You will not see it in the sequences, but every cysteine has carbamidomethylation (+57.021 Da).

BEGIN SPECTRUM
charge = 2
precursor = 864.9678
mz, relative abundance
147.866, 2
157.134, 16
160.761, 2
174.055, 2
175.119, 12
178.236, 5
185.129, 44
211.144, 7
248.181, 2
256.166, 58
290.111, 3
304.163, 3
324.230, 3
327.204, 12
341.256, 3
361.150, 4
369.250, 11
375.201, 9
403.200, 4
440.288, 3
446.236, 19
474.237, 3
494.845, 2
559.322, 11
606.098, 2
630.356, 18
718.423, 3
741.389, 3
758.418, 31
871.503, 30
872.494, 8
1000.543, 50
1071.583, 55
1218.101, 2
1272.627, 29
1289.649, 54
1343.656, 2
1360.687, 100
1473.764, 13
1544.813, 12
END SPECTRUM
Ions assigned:
175.119 → y1
304.163 → y2
375.201 → y3
446.236 → y4
559.322 → y5
630.356 → y6
758.418 → y7
871.503 → y8
1000.543 → y9
1071.583 → y10
1289.649 → y11
1360.687 → y12
1473.764 → y13
1544.813 → y14
185.129 → b2
256.166 → b3
369.250 → b4
440.288 → b5
741.389 → y7-NH3
1272.627 → y11-NH3
1343.656 → y12-NH3
157.134 → a2
341.256 → a4
327.204 → ALAA internal
361.150 → AW[Dioxidation]A internal
403.200 → LAW[Dioxidation] internal
474.237 → ALAW[Dioxidation] internal
Match: ALALAW[Dioxidation]AELQALAAER
Posterior probability: 0.90
PTMs: dioxidation on W6
Formula: C77H125N21O24
Theoretical neutral mass: 1727.9206 Da
Precursor mass error: +0.2 ppm
Matched intensity: 93%
Bond coverage: 14 of 15
Species: Trichoplusia ni
Residues the ladder does not order: A1-L2

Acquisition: The study's record names Spodoptera frugiperda and Trichoplusia ni. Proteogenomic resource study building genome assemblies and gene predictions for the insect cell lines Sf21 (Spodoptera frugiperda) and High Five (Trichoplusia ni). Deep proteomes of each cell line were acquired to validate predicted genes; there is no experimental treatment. Sample conditions: strain: High Five; material: cells; extract: tryptic peptides, high pH reversed-phase prefractionated; method: MaxQuant Andromeda peak list, HCD FTMS. The proteins underwent trypsin digestion. Processing: isotope clusters collapsed and converted to charge 1; other peaks left as measured.